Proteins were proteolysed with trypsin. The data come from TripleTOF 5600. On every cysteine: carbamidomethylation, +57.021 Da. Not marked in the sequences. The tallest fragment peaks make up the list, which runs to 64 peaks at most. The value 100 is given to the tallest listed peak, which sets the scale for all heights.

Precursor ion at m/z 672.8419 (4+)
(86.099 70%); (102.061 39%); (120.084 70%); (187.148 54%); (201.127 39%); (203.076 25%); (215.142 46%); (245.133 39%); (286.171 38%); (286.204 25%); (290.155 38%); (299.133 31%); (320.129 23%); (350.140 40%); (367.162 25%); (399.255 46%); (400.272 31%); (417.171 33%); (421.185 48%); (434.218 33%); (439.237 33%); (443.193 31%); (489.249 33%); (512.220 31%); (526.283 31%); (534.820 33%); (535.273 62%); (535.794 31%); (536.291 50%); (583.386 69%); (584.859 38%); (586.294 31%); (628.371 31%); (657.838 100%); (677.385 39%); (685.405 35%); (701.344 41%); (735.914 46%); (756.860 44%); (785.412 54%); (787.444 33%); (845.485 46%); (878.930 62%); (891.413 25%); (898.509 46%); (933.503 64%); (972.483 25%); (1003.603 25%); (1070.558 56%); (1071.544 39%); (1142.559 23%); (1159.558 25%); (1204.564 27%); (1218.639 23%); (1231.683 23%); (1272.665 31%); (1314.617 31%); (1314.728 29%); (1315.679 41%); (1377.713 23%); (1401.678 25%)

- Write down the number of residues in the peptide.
  Peptide length = 24 residues.

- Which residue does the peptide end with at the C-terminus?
  Arginine, R.

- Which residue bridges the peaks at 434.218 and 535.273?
  The residue mass of threonine (T) is 101.048, which matches the gap of 101.055.

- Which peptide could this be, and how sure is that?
  1) TLALLAFDSPEESPFGDLLHTMQR, probability 0.99

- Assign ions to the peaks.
  434.218 (y3) | 535.273 (y4) | 785.412 (y6) | 898.509 (y7) | 1070.558 (y9) | 657.838 (y11^2) | 1401.678 (y12) | 701.344 (y12^2) | 878.930 (y15^2) | 586.294 (y15^3) | 215.142 (b2) | 286.171 (b3) | 399.255 (b4) | 583.386 (b6) | 845.485 (b8) | 756.860 (y13-H2O^2) | 187.148 (a2) | 320.129 (int. FGD) | 350.140 (int. FDS) | 86.099 (imm(L/I)) | 120.084 (imm(F))

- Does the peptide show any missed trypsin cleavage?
  Zero missed sites.

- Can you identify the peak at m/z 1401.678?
  The peak at m/z 1401.678 belongs to y12, i.e. the last 12 residues (SPFGDLLHTMQR), charge 1+.

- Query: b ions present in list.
  b2, b3, b4, b6 and b8.

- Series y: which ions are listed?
  y3, y4, y6, y7, y9, y11, y12 and y15.